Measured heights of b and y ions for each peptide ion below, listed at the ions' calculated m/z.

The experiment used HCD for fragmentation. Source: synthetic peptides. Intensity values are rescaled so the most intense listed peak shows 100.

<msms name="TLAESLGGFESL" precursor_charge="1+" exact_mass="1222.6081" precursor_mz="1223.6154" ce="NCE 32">
<Mz>132.102 215.139 219.134 286.176 348.177 415.219 495.245 502.251 609.288 615.335 672.356 722.372 729.378 809.404 876.446 938.447 1005.489</Mz>
<h>9 100 16 74 13 41 8 53 19 21 11 28 30 11 14 5 6</h>
<label>"y(1)" "b(2)" "y(2)" "b(3)" "y(3)" "b(4)" "y(4)" "b(5)" "y(6)" "b(6)" "b(7)" "y(7)" "b(8)" "y(8)" "b(9)" "y(9)" "b(10)"</label>
</msms>

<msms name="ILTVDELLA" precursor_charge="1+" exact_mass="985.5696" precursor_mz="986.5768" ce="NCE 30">
<Mz>227.175 328.223 542.318 671.361 784.445 897.529</Mz>
<h>72 60 58 100 34 23</h>
<label>"b(2)" "b(3)" "b(5)" "b(6)" "b(7)" "b(8)"</label>
</msms>

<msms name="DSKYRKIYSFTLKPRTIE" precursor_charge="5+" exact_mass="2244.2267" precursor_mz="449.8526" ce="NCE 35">
<Mz>148.060 203.066 261.145 308.177 372.224 381.205 389.714 446.256 463.910 479.290 518.293 527.788 552.824 571.304 615.346 639.031 644.838 695.362 743.441 856.525</Mz>
<h>38 3 6 5 11 2 2 5 2 18 12 3 7 7 100 3 6 7 21 5</h>
<label>"y(1)" "b(2)" "y(2)" "y(5)(2+)" "y(6)(2+)" "b(9)(3+)" "b(6)(2+)" "b(7)(2+)" "b(11)(3+)" "y(8)(2+)" "y(4)" "b(8)(2+)" "y(9)(2+)" "b(9)(2+)" "y(5)" "y(15)(3+)" "b(10)(2+)" "b(11)(2+)" "y(6)" "y(7)"</label>
</msms>

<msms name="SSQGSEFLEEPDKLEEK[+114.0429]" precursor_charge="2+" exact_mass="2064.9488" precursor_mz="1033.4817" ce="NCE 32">
<Mz>175.071 261.156 303.130 360.151 390.198 447.183 519.241 576.226 632.325 723.294 760.420 836.378 875.447 965.421 972.500 1094.464 1101.542 1230.585 1343.669 1490.737 1547.722 1619.780 1676.765 1706.812 1763.833 1805.808</Mz>
<h>4 44 5 10 17 6 11 9 12 8 22 5 5 4 100 4 30 33 26 21 4 7 5 4 7 3</h>
<label>"b(2)" "y(1)" "b(3)" "b(4)" "y(2)" "b(5)" "y(3)" "b(6)" "y(4)" "b(7)" "y(5)" "b(8)" "y(6)" "b(9)" "y(7)" "b(10)" "y(8)" "y(9)" "y(10)" "y(11)" "b(14)" "y(12)" "b(15)" "y(13)" "y(14)" "b(16)"</label>
</msms>

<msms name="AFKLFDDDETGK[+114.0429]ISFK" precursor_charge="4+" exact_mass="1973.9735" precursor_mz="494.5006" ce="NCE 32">
<Mz>147.113 219.113 294.181 347.208 368.721 381.213 397.232 447.756 460.292 494.297 561.274 569.791 586.297 607.360 684.818 722.387 736.435 793.457 894.504 952.441 1023.547 1368.628</Mz>
<h>42 18 40 5 13 100 12 13 22 99 6 5 5 10 5 5 26 70 43 13 8 4</h>
<label>"y(1)" "b(2)" "y(2)" "b(3)" "y(5)(2+)" "y(3)" "y(6)(2+)" "y(7)(2+)" "b(4)" "y(4)" "b(14)(3+)" "y(9)(2+)" "y(14)(3+)" "b(5)" "y(11)(2+)" "b(6)" "y(5)" "y(6)" "y(7)" "b(8)" "y(8)" "y(11)"</label>
</msms>

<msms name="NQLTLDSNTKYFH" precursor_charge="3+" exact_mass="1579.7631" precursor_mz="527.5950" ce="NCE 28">
<Mz>156.077 243.109 303.145 348.179 356.193 405.201 448.717 457.241 466.208 506.230 562.772 594.303 613.296 669.838 695.351 733.867 809.394 896.426 1011.453 1124.537</Mz>
<h>32 54 5 1 14 2 20 2 7 36 44 4 100 75 5 2 3 8 15 5</h>
<label>"y(1)" "b(2)" "y(2)" "y(5)(2+)" "b(3)" "y(6)(2+)" "y(7)(2+)" "b(4)" "y(3)" "y(8)(2+)" "y(9)(2+)" "y(4)" "y(10)(2+)" "y(11)(2+)" "y(5)" "y(12)(2+)" "y(6)" "y(7)" "y(8)" "y(9)"</label>
</msms>

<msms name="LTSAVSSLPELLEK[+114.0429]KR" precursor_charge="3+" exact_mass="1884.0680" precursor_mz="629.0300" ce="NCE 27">
<Mz>175.119 215.139 302.171 373.208 450.785 472.277 515.306 545.352 563.833 620.375 663.891 674.394 707.407 756.941 787.478 792.459 835.975 886.499 900.562 1029.605 1126.658 1239.742 1326.774 1413.806</Mz>
<h>3 24 2 5 1 3 1 2 36 8 17 5 86 46 5 22 100 24 4 3 43 3 2 4</h>
<label>"y(1)" "b(2)" "b(3)" "b(4)" "y(6)(2+)" "b(5)" "y(7)(2+)" "y(3)" "y(8)(2+)" "y(9)(2+)" "y(10)(2+)" "y(4)" "y(11)(2+)" "y(12)(2+)" "y(5)" "y(13)(2+)" "y(14)(2+)" "y(15)(2+)" "y(6)" "y(7)" "y(8)" "y(9)" "y(10)" "y(11)"</label>
</msms>

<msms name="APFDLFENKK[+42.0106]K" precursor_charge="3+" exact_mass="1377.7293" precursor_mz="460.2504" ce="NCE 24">
<Mz>169.097 280.182 317.218 418.237 474.779 532.293 559.356 605.827 654.353 688.399 835.467</Mz>
<h>11 7 2 5 16 23 5 100 52 7 5</h>
<label>"b(2)" "y(4)(2+)" "y(2)" "y(6)(2+)" "y(7)(2+)" "y(8)(2+)" "y(4)" "y(9)(2+)" "y(10)(2+)" "y(5)" "y(6)"</label>
</msms>

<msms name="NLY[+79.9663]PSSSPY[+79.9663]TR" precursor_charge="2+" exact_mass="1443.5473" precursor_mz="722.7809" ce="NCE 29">
<Mz>175.119 228.134 471.164 487.703 609.217 616.249 703.281 790.313 877.345 974.398 1217.428</Mz>
<h>2 28 23 11 7 10 7 5 9 100 13</h>
<label>"y(1)" "b(2)" "b(3)" "y(8)(2+)" "y(9)(2+)" "y(4)" "y(5)" "y(6)" "y(7)" "y(8)" "y(9)"</label>
</msms>

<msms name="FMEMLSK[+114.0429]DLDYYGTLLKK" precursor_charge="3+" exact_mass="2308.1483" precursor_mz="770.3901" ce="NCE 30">
<Mz>147.113 275.208 279.116 388.292 408.159 411.758 493.289 501.376 539.199 550.803 602.424 607.345 652.283 659.445 664.858 785.927 822.508 829.443 885.985 951.506 985.572 1016.027 1081.547 1082.029 1096.480 1100.599 1209.564 1213.683 1324.591 1328.710 1570.848 1657.880</Mz>
<h>14 18 53 13 44 4 10 7 11 3 6 5 6 41 5 23 38 79 61 60 33 100 28 25 3 34 4 14 3 20 4 5</h>
<label>"y(1)" "y(2)" "b(2)" "y(3)" "b(3)" "y(7)(2+)" "y(8)(2+)" "y(4)" "b(4)" "y(9)(2+)" "y(5)" "y(10)(2+)" "b(5)" "y(6)" "y(11)(2+)" "y(12)(2+)" "y(7)" "y(13)(2+)" "y(14)(2+)" "y(15)(2+)" "y(8)" "y(16)(2+)" "y(17)(2+)" "b(17)(2+)" "b(8)" "y(9)" "b(9)" "y(10)" "b(10)" "y(11)" "y(12)" "y(13)"</label>
</msms>

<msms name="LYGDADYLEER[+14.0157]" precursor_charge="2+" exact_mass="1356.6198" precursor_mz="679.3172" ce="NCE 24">
<Mz>189.135 277.155 318.177 334.176 447.220 449.203 520.240 541.243 560.304 622.775 635.267 723.367 798.330 838.394 909.431 911.415 1024.458 1040.457 1081.480 1244.543</Mz>
<h>2 31 4 6 8 7 4 2 10 27 4 13 2 20 18 1 10 1 100 10</h>
<label>"y(1)" "b(2)" "y(2)" "b(3)" "y(3)" "b(4)" "b(5)" "y(9)(2+)" "y(4)" "y(10)(2+)" "b(6)" "y(5)" "b(7)" "y(6)" "y(7)" "b(8)" "y(8)" "b(9)" "y(9)" "y(10)"</label>
</msms>

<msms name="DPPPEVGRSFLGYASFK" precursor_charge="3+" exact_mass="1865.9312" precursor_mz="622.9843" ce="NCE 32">
<Mz>147.113 213.087 294.181 310.140 381.213 452.250 588.314 615.314 616.825 666.359 672.335 730.880 779.407 785.419 827.933 1019.520</Mz>
<h>10 27 9 11 8 4 2 1 3 7 9 6 66 2 100 1</h>
<label>"y(1)" "b(2)" "y(2)" "b(3)" "y(3)" "y(4)" "y(10)(2+)" "y(5)" "y(11)(2+)" "y(12)(2+)" "y(6)" "y(13)(2+)" "y(14)(2+)" "y(7)" "y(15)(2+)" "y(9)"</label>
</msms>